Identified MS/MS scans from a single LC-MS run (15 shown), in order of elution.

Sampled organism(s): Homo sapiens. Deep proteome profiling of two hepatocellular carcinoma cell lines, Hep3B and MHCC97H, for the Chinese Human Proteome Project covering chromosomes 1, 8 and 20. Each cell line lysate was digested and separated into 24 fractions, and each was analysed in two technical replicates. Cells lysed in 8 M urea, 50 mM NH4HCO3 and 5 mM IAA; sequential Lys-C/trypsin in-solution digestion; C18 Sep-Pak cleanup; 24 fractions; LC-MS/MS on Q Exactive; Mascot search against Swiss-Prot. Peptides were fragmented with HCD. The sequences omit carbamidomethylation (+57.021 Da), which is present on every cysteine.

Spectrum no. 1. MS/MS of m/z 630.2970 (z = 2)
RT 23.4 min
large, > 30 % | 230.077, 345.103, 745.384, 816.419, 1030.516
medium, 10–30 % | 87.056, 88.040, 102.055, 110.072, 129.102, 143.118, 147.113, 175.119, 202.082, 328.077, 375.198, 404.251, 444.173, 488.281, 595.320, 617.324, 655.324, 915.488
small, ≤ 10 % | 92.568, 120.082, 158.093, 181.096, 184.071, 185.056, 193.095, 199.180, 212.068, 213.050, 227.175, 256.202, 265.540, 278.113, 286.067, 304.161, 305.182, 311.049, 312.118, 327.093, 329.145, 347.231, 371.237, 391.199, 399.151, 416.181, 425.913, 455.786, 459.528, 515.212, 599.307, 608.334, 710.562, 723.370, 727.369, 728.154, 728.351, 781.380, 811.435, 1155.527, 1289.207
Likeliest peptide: NDDVAQEIAER (near certain)
Explained intensity: 70%
Matched peaks: 175.119 = y1 | 304.161 = y2 | 375.198 = y3 | 488.281 = y4 | 617.324 = y5 | 745.384 = y6 | 816.419 = y7 | 915.488 = y8 | 1030.516 = y9 | 230.077 = b2 | 345.103 = b3 | 444.173 = b4 | 515.212 = b5 | 158.093 = y1-NH3 | 727.369 = y6-H2O | 728.351 = y6-NH3 | 212.068 = b2-H2O | 213.050 = b2-NH3 | 327.093 = b3-H2O | 328.077 = b3-NH3 | 87.056 = a1 | 202.082 = a2 | 329.145 = int(AQE) | 88.040 = imm D | 102.055 = imm E

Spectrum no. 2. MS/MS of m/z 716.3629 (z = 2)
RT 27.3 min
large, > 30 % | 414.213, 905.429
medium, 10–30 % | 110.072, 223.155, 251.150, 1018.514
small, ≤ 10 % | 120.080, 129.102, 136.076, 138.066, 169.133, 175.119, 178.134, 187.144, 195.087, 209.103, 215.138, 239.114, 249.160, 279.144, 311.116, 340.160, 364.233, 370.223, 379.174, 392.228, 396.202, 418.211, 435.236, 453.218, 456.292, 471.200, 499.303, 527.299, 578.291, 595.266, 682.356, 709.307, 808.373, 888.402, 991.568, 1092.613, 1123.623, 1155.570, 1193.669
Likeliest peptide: YLHIPVNCPYR (near certain)
Explained intensity: 86%
Matched peaks: 175.119 = y1 | 435.236 = y3 | 595.266 = y4 | 709.307 = y5 | 808.373 = y6 | 905.429 = y7 | 453.218 = y7++ | 1018.514 = y8 | 1155.570 = y9 | 578.291 = y9++ | 414.213 = b3 | 527.299 = b4 | 418.211 = y3-NH3 | 888.402 = y7-NH3 | 396.202 = b3-H2O | 249.160 = a2 | 499.303 = a4 | 223.155 = int(LH-CO) | 251.150 = int(LH) | 364.233 = int(LHI) | 471.200 = int(PVNC) | 110.072 = imm H | 136.076 = imm Y

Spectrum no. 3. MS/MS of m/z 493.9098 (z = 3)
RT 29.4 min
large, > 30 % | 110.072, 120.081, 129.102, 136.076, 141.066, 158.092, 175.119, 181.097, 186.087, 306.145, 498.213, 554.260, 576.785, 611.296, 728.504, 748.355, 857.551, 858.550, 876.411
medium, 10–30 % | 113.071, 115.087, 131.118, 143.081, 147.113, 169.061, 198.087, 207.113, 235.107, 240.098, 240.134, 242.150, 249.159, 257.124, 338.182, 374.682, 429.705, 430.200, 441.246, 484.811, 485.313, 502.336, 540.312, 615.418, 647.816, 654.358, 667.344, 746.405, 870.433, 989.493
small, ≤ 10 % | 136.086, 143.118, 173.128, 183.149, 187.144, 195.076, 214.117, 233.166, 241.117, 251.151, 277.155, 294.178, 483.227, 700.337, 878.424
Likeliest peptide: NAAAYLQHLCYR (near certain)
Explained intensity: 56%
Matched peaks: 175.119 = y1 | 338.182 = y2 | 498.213 = y3 | 611.296 = y4 | 748.355 = y5 | 374.682 = y5++ | 876.411 = y6 | 989.493 = y7 | 576.785 = y8++ | 647.816 = y10++ | 186.087 = b2 | 257.124 = b3 | 430.200 = y6-NH3++ | 169.061 = b2-NH3 | 240.098 = b3-NH3 | 158.092 = a2 | 115.087 = int(AA-CO) | 143.081 = int(AA) | 207.113 = int(AY-CO) | 214.117 = int(AAA) | 235.107 = int(AY) | 242.150 = int(LQ) | 249.159 = int(YL-CO) | 251.151 = int(HL) | 277.155 = int(YL) | 306.145 = int(AAY) | 110.072 = imm H | 136.076 = imm Y

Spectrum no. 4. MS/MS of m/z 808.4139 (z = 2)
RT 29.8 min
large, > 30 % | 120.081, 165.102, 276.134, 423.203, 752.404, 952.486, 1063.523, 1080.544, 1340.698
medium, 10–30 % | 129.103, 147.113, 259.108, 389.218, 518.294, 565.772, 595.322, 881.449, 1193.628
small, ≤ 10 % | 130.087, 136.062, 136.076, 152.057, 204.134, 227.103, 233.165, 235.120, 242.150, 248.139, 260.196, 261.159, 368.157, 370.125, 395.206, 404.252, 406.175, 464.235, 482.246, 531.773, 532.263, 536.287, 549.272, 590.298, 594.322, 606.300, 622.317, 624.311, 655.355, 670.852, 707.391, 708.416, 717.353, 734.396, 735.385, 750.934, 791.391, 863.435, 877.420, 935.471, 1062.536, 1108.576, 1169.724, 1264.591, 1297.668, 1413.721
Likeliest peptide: FQFLQAEPHNSLGK (near certain)
Explained intensity: 80%
Matched peaks: 147.113 = y1 | 204.134 = y2 | 404.252 = y4 | 518.294 = y5 | 655.355 = y6 | 752.404 = y7 | 881.449 = y8 | 952.486 = y9 | 1080.544 = y10 | 1193.628 = y11 | 1340.698 = y12 | 670.852 = y12++ | 276.134 = b2 | 423.203 = b3 | 536.287 = b4 | 735.385 = b6 | 129.103 = y1-H2O | 130.087 = y1-NH3 | 734.396 = y7-H2O | 863.435 = y8-H2O | 1062.536 = y10-H2O | 1063.523 = y10-NH3 | 531.773 = y10-H2O++ | 532.263 = y10-NH3++ | 259.108 = b2-NH3 | 406.175 = b3-NH3 | 248.139 = a2 | 395.206 = a3 | 707.391 = a6 | 227.103 = int(EP) | 233.165 = int(FL-CO) | 235.120 = int(PH) | 242.150 = int(LQ) | 261.159 = int(FL) | 389.218 = int(QFL) | 606.300 = int(PHNSLG) | 120.081 = imm F

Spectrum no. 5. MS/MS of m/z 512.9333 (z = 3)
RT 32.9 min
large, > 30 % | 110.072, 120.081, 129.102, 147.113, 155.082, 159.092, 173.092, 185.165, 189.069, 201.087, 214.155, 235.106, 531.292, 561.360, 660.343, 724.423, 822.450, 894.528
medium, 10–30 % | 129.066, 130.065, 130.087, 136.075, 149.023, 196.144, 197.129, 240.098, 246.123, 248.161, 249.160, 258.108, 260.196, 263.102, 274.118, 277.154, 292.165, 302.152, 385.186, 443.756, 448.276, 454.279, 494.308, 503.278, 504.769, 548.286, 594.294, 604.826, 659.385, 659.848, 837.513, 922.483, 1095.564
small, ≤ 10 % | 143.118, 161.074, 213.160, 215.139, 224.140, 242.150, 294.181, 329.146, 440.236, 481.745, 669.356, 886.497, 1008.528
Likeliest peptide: AEQISWYKPWTK (near certain)
Explained intensity: 41%
Matched peaks: 147.113 = y1 | 248.161 = y2 | 531.292 = y4 | 659.385 = y5 | 822.450 = y6 | 1008.528 = y7 | 504.769 = y7++ | 1095.564 = y8 | 548.286 = y8++ | 604.826 = y9++ | 201.087 = b2 | 329.146 = b3 | 129.102 = y1-H2O | 130.087 = y1-NH3 | 659.848 = y10-H2O++ | 660.343 = y10-NH3++ | 173.092 = a2 | 385.186 = int(PWT) | 136.075 = imm Y | 159.092 = imm W

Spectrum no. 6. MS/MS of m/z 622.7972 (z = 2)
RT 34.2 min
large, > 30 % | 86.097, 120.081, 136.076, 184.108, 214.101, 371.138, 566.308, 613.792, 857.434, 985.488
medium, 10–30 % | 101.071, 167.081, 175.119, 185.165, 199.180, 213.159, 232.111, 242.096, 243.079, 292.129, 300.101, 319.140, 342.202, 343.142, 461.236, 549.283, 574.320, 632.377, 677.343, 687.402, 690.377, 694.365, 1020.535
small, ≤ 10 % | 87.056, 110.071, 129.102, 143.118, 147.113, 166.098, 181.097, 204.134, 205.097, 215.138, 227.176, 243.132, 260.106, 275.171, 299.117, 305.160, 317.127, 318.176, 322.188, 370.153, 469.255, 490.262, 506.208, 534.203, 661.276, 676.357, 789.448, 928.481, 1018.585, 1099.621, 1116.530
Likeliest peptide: QMGAYQPFFR (near certain)
Explained intensity: 60%
Matched peaks: 175.119 = y1 | 322.188 = y2 | 469.255 = y3 | 566.308 = y4 | 694.365 = y5 | 857.434 = y6 | 985.488 = y8 | 1116.530 = y9 | 260.106 = b2 | 317.127 = b3 | 305.160 = y2-NH3 | 549.283 = y4-NH3 | 677.343 = y5-NH3 | 242.096 = b2-H2O | 243.079 = b2-NH3 | 299.117 = b3-H2O | 300.101 = b3-NH3 | 370.153 = b4-H2O | 371.138 = b4-NH3 | 534.203 = b5-NH3 | 661.276 = b6-H2O | 101.071 = a1 | 232.111 = a2 | 613.792 = precursor-H2O++ | 292.129 = int(YQ) | 120.081 = imm F | 136.076 = imm Y

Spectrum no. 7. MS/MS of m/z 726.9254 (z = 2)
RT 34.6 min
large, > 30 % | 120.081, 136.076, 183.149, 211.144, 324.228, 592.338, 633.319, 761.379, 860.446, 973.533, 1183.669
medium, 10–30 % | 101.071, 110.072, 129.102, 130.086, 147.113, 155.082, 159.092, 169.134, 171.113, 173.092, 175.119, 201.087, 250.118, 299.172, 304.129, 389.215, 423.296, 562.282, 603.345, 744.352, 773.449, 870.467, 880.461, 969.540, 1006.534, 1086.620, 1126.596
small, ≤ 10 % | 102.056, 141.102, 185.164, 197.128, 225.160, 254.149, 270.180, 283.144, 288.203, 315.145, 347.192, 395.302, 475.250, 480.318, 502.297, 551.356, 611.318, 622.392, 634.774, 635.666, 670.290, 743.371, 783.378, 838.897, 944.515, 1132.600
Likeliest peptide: LGVPIIVQASQAEK (near certain)
Explained intensity: 47%
Matched peaks: 147.113 = y1 | 347.192 = y3 | 475.250 = y4 | 562.282 = y5 | 633.319 = y6 | 761.379 = y7 | 860.446 = y8 | 973.533 = y9 | 1086.620 = y10 | 1183.669 = y11 | 592.338 = y11++ | 171.113 = b2 | 270.180 = b3 | 480.318 = b5 | 129.102 = y1-H2O | 130.086 = y1-NH3 | 743.371 = y7-H2O | 744.352 = y7-NH3 | 254.149 = int(GVP) | 299.172 = int(VQA) | 324.228 = int(PII) | 423.296 = int(VPII) | 551.356 = int(PIIVQ) | 622.392 = int(PIIVQA) | 101.071 = imm Q | 102.056 = imm E

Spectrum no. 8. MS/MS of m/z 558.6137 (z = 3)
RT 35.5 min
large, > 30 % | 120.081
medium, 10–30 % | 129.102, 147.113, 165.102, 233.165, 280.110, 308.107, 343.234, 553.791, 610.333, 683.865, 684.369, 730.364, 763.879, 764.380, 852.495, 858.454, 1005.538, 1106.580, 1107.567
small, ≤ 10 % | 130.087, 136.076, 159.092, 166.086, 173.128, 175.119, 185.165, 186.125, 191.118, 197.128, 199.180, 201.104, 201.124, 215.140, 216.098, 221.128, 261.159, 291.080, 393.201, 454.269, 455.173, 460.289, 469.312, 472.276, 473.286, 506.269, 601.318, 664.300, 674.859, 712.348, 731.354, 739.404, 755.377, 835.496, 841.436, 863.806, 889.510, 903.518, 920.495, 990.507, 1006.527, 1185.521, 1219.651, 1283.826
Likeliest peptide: FCFITFKEEEPVK (near certain)
Explained intensity: 73%
Matched peaks: 147.113 = y1 | 343.234 = y3 | 472.276 = y4 | 601.318 = y5 | 730.364 = y6 | 858.454 = y7 | 1005.538 = y8 | 1106.580 = y9 | 553.791 = y9++ | 1219.651 = y10 | 610.333 = y10++ | 683.865 = y11++ | 763.879 = y12++ | 308.107 = b2 | 455.173 = b3 | 129.102 = y1-H2O | 130.087 = y1-NH3 | 454.269 = y4-H2O | 712.348 = y6-H2O | 841.436 = y7-NH3 | 674.859 = y11-H2O++ | 755.377 = y12-NH3++ | 1185.521 = b9-NH3 | 280.110 = a2 | 197.128 = int(PV) | 215.140 = int(IT) | 233.165 = int(FI-CO) | 261.159 = int(FI) | 120.081 = imm F | 684.369 = y11++ 13C | 764.380 = y12++ 13C

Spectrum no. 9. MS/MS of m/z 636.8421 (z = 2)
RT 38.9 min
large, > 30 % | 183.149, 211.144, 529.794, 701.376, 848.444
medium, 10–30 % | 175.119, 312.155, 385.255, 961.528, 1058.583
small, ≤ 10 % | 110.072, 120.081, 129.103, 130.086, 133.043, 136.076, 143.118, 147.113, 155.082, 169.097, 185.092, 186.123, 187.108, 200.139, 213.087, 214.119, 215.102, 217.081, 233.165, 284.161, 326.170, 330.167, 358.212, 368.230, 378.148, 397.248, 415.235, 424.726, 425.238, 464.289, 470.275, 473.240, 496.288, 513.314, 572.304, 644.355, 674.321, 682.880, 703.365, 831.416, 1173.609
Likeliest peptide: VDPLFGMQPIR (near certain)
Explained intensity: 89%
Matched peaks: 175.119 = y1 | 385.255 = y3 | 513.314 = y4 | 644.355 = y5 | 701.376 = y6 | 848.444 = y7 | 424.726 = y7++ | 961.528 = y8 | 1058.583 = y9 | 529.794 = y9++ | 1173.609 = y10 | 215.102 = b2 | 312.155 = b3 | 425.238 = b4 | 572.304 = b5 | 368.230 = y3-NH3 | 496.288 = y4-NH3 | 831.416 = y7-NH3 | 187.108 = a2 | 284.161 = a3 | 183.149 = int(PL-CO) | 185.092 = int(DP-CO) | 211.144 = int(PL) | 213.087 = int(DP) | 326.170 = int(DPL) | 358.212 = int(PLF) | 415.235 = int(PLFG) | 473.240 = int(DPLF) | 120.081 = imm F

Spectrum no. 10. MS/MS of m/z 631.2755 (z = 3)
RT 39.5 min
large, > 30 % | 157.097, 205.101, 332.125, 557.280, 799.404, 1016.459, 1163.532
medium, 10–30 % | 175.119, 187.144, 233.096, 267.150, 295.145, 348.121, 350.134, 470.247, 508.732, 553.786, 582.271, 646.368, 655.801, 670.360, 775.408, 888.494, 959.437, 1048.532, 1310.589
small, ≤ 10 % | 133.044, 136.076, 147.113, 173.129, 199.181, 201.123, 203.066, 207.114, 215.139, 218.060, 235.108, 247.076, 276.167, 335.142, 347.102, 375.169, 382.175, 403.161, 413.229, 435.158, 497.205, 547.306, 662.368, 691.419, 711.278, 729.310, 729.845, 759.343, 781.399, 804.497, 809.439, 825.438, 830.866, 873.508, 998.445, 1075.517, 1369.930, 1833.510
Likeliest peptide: TMDSFFFGCELSGHTR (near certain)
Explained intensity: 72%
Matched peaks: 175.119 = y1 | 276.167 = y2 | 413.229 = y3 | 207.114 = y3++ | 470.247 = y4 | 557.280 = y5 | 670.360 = y6 | 799.404 = y7 | 959.437 = y8 | 1016.459 = y9 | 508.732 = y9++ | 1163.532 = y10 | 582.271 = y10++ | 1310.589 = y11 | 655.801 = y11++ | 233.096 = b2 | 348.121 = b3 | 435.158 = b4 | 781.399 = y7-H2O | 998.445 = y9-H2O | 711.278 = b6-H2O | 205.101 = a2 | 173.129 = int(LS-CO) | 201.123 = int(LS) | 203.066 = int(DS) | 218.060 = int(GC) | 235.108 = int(SF) | 247.076 = int(MD) | 267.150 = int(FF-CO) | 295.145 = int(FF) | 332.125 = int(DSF-H2O) | 347.102 = int(GCE) | 350.134 = int(DSF) | 382.175 = int(SFF) | 497.205 = int(DSFF) | 133.044 = imm C(cam)
Probably co-isolated: TLCLEVVLCR, charge 2, m/z 631.83; its peaks: 215.139 = b2 | 375.169 = b3 | 547.306 = y4 | 646.368 = y5 | 775.408 = y6 | 888.494 = y7 | 1048.532 = y8

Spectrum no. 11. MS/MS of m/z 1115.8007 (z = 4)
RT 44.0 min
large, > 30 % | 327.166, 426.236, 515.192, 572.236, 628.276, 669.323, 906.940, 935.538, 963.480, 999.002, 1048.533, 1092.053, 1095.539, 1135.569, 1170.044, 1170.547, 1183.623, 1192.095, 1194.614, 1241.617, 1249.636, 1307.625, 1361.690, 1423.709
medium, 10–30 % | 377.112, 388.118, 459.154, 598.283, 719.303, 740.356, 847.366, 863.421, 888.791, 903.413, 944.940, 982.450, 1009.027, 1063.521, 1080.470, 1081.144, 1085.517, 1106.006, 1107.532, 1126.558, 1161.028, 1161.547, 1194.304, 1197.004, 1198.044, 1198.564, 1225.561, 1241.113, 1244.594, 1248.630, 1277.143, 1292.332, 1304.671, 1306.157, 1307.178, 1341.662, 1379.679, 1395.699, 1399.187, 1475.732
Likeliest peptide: DCTPIEYPKPDGQISFDLLSSVALSGTNHEHDQPAHLTLR with an M+1 precursor (very likely)
Explained intensity: 37%
Matched peaks: 935.538 = y8 | 863.421 = y15++ | 906.940 = y16++ | 963.480 = y17++ | 999.002 = y18++ | 1048.533 = y19++ | 1092.053 = y20++ | 1135.569 = y21++ | 1192.095 = y22++ | 1248.630 = y23++ | 1306.157 = y24++ | 1379.679 = y25++ | 1361.690 = y37+++ | 377.112 = b3 | 982.450 = b17++ | 1095.539 = b19++ | 1126.558 = y21-H2O++ | 598.283 = int(PDGQIS)

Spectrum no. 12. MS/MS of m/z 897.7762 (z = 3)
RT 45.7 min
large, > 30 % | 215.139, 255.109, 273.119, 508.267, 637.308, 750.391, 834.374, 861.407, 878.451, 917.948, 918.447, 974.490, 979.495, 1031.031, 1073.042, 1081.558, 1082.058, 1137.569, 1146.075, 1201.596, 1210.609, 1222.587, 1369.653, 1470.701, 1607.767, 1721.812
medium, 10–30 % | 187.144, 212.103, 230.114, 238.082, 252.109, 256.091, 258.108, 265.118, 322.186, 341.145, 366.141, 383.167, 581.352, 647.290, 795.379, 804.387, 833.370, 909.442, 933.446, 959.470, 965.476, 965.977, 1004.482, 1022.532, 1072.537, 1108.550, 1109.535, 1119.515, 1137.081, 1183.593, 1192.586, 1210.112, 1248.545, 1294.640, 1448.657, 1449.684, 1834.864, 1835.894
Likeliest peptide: NGTQETILLNHTFNETQIEWFR (near certain)
Explained intensity: 81%
Matched peaks: 322.186 = y2 | 508.267 = y3 | 637.308 = y4 | 750.391 = y5 | 878.451 = y6 | 979.495 = y7 | 1108.550 = y8 | 1222.587 = y9 | 1369.653 = y10 | 1470.701 = y11 | 1607.767 = y12 | 804.387 = y12++ | 1721.812 = y13 | 861.407 = y13++ | 1834.864 = y14 | 917.948 = y14++ | 974.490 = y15++ | 1031.031 = y16++ | 1081.558 = y17++ | 1146.075 = y18++ | 1210.112 = y19++ | 273.119 = b3 | 795.379 = y12-H2O++ | 909.442 = y14-NH3++ | 965.476 = y15-H2O++ | 965.977 = y15-NH3++ | 1022.532 = y16-NH3++ | 1072.537 = y17-H2O++ | 1073.042 = y17-NH3++ | 1137.081 = y18-H2O++ | 1137.569 = y18-NH3++ | 1201.596 = y19-NH3++ | 255.109 = b3-H2O | 256.091 = b3-NH3 | 383.167 = b4-H2O | 187.144 = int(TI-CO) | 212.103 = int(TQ-H2O) | 215.139 = int(TI) | 230.114 = int(TQ) | 252.109 = int(NH) | 258.108 = int(QE) | 918.447 = y14++ 13C | 1082.058 = y17++ 13C | 1210.609 = y19++ 13C

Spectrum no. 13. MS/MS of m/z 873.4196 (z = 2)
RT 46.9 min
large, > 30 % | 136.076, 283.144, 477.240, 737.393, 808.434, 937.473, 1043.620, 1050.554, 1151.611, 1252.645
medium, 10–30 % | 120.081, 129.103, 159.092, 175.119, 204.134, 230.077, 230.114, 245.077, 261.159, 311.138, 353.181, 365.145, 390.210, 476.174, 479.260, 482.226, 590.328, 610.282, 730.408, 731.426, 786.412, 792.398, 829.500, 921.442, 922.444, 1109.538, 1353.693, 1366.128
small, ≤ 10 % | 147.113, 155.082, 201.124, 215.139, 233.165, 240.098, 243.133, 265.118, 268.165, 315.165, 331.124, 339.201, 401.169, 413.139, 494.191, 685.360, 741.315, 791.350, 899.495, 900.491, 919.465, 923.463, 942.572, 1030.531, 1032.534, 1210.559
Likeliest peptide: GGDYTTTIEAFISASGR (near certain)
Explained intensity: 52%
Matched peaks: 175.119 = y1 | 390.210 = y4 | 477.240 = y5 | 590.328 = y6 | 737.393 = y7 | 808.434 = y8 | 937.473 = y9 | 1050.554 = y10 | 1151.611 = y11 | 1252.645 = y12 | 1353.693 = y13 | 230.077 = b3 | 494.191 = b5 | 919.465 = y9-H2O | 1032.534 = y10-H2O | 476.174 = b5-H2O | 791.350 = b8-H2O | 201.124 = int(IS) | 215.139 = int(TI) | 233.165 = int(FI-CO) | 243.133 = int(IE) | 261.159 = int(FI) | 265.118 = int(YT) | 120.081 = imm F | 136.076 = imm Y

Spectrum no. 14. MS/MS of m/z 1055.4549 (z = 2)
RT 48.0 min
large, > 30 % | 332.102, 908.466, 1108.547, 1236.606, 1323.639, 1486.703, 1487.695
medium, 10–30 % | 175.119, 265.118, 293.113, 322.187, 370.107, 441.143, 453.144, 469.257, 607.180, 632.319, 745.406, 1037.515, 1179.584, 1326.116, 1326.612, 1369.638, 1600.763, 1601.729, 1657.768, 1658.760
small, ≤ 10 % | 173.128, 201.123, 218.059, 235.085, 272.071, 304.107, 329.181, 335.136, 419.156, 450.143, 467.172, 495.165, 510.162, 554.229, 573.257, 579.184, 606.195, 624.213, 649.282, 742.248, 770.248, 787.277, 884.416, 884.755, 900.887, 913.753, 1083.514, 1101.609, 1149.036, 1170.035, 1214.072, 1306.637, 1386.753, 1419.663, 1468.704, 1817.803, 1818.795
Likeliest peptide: YECGNYSGAAEYLYFFR (near certain)
Explained intensity: 75%
Matched peaks: 175.119 = y1 | 322.187 = y2 | 469.257 = y3 | 632.319 = y4 | 745.406 = y5 | 908.466 = y6 | 1037.515 = y7 | 1108.547 = y8 | 1179.584 = y9 | 1236.606 = y10 | 1323.639 = y11 | 1486.703 = y12 | 1657.768 = y14 | 1817.803 = y15 | 293.113 = b2 | 453.144 = b3 | 510.162 = b4 | 624.213 = b5 | 787.277 = b6 | 1468.704 = y12-H2O | 900.887 = y15-NH3++ | 606.195 = b5-H2O | 607.180 = b5-NH3 | 770.248 = b6-NH3 | 265.118 = a2 | 218.059 = int(CG) | 332.102 = int(CGN) | 335.136 = int(GNY) | 495.165 = int(CGNY) | 1487.695 = y12 13C | 1658.760 = y14 13C | 1818.795 = y15 13C

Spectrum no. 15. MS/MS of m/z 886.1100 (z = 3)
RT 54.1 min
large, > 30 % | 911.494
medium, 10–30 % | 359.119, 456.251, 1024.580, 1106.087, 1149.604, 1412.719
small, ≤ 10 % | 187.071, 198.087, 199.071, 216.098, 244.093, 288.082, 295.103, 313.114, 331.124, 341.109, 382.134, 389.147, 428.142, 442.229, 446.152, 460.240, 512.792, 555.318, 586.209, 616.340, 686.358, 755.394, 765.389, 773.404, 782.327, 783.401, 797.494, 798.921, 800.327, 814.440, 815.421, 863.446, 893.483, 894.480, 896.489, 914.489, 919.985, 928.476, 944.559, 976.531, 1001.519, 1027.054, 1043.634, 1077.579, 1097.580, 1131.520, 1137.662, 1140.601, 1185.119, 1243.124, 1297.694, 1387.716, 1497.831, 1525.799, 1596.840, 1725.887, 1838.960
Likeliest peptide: DGN[Deamidated]ASGTTLLEALDCILPPTRPTDK (near certain)
Explained intensity: 81%
Matched peaks: 460.240 = y4 | 616.340 = y5 | 814.440 = y7 | 911.494 = y8 | 456.251 = y8++ | 1024.580 = y9 | 512.792 = y9++ | 1137.662 = y10 | 1297.694 = y11 | 1412.719 = y12 | 1525.799 = y13 | 1596.840 = y14 | 798.921 = y14++ | 1725.887 = y15 | 863.446 = y15++ | 1838.960 = y16 | 919.985 = y16++ | 976.531 = y17++ | 1027.054 = y18++ | 1077.579 = y19++ | 1106.087 = y20++ | 1149.604 = y21++ | 1185.119 = y22++ | 288.082 = b3 | 359.119 = b4 | 446.152 = b5 | 1131.520 = b12 | 442.229 = y4-H2O | 893.483 = y8-H2O | 1097.580 = y20-NH3++ | 1140.601 = y21-H2O++ | 341.109 = b4-H2O | 428.142 = b5-H2O | 586.209 = b7-H2O | 331.124 = a4 | 187.071 = int(N[Deamidated]A) | 198.087 = int(ASG-H2O) | 216.098 = int(ASG) | 244.093 = int(GN[Deamidated]A) | 389.147 = int(LDC)